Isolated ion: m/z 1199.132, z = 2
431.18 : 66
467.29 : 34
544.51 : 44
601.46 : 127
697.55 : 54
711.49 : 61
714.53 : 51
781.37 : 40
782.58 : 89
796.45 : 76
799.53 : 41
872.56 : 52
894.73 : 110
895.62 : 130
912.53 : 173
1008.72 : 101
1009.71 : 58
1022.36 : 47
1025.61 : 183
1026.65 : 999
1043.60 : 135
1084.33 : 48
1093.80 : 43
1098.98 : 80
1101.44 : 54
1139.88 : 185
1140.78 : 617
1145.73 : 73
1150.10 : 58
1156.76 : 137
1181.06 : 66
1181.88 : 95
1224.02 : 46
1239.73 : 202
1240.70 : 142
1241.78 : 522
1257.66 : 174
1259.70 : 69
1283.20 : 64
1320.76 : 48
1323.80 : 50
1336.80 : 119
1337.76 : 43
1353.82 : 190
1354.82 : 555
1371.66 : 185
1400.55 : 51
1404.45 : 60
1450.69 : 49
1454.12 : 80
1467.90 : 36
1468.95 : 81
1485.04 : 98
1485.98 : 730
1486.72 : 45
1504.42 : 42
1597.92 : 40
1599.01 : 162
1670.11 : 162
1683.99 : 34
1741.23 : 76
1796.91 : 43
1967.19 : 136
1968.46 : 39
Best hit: VVNENTAAIMLTNPNTLGIFEK[Label:13C(6)15N(2)] (99%)
Modifications: a heavy SILAC label on K22
Formula: C99[13C]6H173N25[15N]2O34S
Calculated mass: 2396.2501 Da
Explained intensity: 76%
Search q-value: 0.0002
Protein: Probable glycine dehydrogenase (decarboxylating) subunit 2 (gcvPB, A6QH79)
Position in protein: 206-227
Precursor neutral mass: 2396.249 Da
Peak assignments:
544.51 y4
601.46 y5
697.55 y6-NH3
711.49 b7-NH3
714.53 y6
781.37 b8-H2O
782.58 b8-NH3
799.53 b8
894.73 b9-H2O
895.62 b9-NH3
912.53 b9
1008.72 y9-H2O
1025.61 b10-H2O
1026.65 y9
1043.60 b10
1140.78 y10
1156.76 b11
1239.73 b12-H2O
1241.78 y11
1257.66 b12
1336.80 y12-H2O
1353.82 b13-H2O
1354.82 y12
1371.66 b13
1467.90 y13-H2O
1468.95 b14
1485.98 y13
1599.01 y14
1670.11 y15
1683.99 b16
1796.91 b17
1967.19 b19

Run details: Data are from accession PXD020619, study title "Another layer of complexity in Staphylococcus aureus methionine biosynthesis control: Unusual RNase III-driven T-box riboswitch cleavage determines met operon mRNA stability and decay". The sample is from Staphylococcus aureus subsp. aureus str. Newman. Sample details: strain: Newman; material: cells; medium: chemically defined medium without methionine; treatment: methionine addition after methionine deprivation; dose: 10 mM methionine. Digestion of the proteins employed trypsin. MS2 resolution: low (0.5 m/z tolerance).